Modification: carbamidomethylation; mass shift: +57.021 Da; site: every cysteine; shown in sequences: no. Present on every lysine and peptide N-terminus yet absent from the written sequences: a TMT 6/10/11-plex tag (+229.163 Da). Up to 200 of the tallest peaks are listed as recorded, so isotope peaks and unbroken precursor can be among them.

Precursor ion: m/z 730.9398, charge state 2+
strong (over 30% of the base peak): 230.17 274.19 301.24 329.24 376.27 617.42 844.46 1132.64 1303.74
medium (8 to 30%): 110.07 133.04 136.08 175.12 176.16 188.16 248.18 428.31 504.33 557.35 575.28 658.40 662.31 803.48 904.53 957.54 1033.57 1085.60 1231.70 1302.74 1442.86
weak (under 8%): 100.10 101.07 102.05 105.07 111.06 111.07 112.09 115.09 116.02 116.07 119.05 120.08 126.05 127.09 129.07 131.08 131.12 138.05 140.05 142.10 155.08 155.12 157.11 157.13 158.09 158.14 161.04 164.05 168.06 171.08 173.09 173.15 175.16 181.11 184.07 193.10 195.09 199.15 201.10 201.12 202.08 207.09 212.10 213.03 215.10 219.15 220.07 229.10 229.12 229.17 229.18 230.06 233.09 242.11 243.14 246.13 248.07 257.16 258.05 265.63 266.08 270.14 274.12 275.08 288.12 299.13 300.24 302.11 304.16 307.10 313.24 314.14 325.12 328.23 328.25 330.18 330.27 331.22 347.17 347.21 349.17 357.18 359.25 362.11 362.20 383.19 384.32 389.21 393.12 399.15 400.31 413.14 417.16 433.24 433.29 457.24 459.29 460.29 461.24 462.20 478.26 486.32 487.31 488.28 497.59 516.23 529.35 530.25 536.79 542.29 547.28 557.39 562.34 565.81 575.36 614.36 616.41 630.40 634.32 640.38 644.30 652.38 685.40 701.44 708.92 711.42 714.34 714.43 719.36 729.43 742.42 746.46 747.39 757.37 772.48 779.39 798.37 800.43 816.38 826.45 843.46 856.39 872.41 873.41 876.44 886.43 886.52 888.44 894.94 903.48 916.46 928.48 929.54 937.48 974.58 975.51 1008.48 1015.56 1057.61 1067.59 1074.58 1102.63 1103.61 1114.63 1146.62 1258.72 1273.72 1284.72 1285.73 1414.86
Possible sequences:
1. VVETADLQK, near certain
Modified residues: only the fixed ones
Chemical formula: C59[13C]8H115N13[15N]2O20
Theoretical neutral mass: 1459.8652 Da
Error: -0.1 ppm
Share of listed intensity explained: 52%
Species: Nematostella vectensis
Precursor neutral mass: 1459.865 Da
Order not shown by the fragments: A5-D6
Marked peaks: 230.17 is whole tag | 329.24 is b1 | 844.46 is b6 | 617.42 is y3 | 376.27 is y1 | 301.24 is a1 | 1132.64 is y8 | 557.35 is b3 | 428.31 is b2 | 504.33 is y2 | 904.53 is y6 | 1033.57 is y7 | 658.40 is b4 | 957.54 is b7 | 803.48 is y5 | 1085.60 is b8 | 400.31 is a2 | 529.35 is a3 | 155.08 is int. TA-H2O | 1015.56 is y7-H2O | 487.31 is y2-NH3 | 630.40 is a4 | 711.42 is b5-H2O | 229.12 is int. VE | 929.54 is a7 | 201.12 is int. VE-CO | 1057.61 is a8 | 288.12 is int. TAD | 1114.63 is y8-H2O | 640.38 is b4-H2O | 486.32 is y2-H2O | 101.07 is Q immonium | 826.45 is b6-H2O | 359.25 is y1-NH3 | 102.05 is E immonium | 173.09 is int. TA | 886.52 is y6-H2O | 714.43 is y4-H2O | 417.16 is int. ETAD | 1067.59 is b8-H2O

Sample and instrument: Biological source: Nematostella vectensis. Experimental condition: material: decellularized mesoglea (extracellular matrix). Proteins were cut into peptides with trypsin. What were the spectra measured on? Q Exactive.